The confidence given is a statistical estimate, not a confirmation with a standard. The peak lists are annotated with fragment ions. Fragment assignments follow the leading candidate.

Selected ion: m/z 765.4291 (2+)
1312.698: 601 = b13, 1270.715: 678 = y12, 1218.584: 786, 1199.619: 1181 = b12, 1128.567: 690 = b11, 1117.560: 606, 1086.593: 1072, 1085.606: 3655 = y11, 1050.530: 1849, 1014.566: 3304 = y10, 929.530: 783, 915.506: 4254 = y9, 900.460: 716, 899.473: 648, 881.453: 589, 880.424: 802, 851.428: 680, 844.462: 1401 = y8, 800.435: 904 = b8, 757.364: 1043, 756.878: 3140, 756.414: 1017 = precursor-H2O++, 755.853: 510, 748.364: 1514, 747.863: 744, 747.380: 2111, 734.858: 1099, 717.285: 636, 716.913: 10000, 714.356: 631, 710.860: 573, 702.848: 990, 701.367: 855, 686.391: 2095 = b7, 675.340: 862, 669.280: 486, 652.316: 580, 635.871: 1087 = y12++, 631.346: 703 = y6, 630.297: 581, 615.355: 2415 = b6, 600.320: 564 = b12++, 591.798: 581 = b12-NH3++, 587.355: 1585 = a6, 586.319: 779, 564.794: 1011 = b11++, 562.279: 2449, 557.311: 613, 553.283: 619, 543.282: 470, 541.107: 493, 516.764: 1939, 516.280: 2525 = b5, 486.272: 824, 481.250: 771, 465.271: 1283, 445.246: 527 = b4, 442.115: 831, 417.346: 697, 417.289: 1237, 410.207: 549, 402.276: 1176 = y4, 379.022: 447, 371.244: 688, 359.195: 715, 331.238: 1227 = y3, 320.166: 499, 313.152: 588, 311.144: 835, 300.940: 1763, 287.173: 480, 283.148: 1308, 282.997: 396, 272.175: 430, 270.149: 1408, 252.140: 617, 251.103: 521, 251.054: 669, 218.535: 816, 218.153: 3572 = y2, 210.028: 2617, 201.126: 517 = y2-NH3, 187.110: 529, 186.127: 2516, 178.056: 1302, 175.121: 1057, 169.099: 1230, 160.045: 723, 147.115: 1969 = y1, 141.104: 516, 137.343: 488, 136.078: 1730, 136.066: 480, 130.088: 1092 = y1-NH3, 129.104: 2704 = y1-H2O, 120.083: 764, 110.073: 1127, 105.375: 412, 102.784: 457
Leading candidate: GTTK(cam)AVANVNDAIAK
P(correct): 75%
Other possibilities: (cam)-GTTKAVANVNDAIAK, 15%
Localization is not certain.
Observed mass: 1528.844 Da

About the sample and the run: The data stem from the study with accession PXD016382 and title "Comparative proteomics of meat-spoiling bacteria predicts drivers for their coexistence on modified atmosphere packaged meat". Sample conditions: material: bacterial cells; medium: meat simulation medium; time: exponential growth phase. Digested with trypsin. Measured on Q Exactive HF-X (HCD).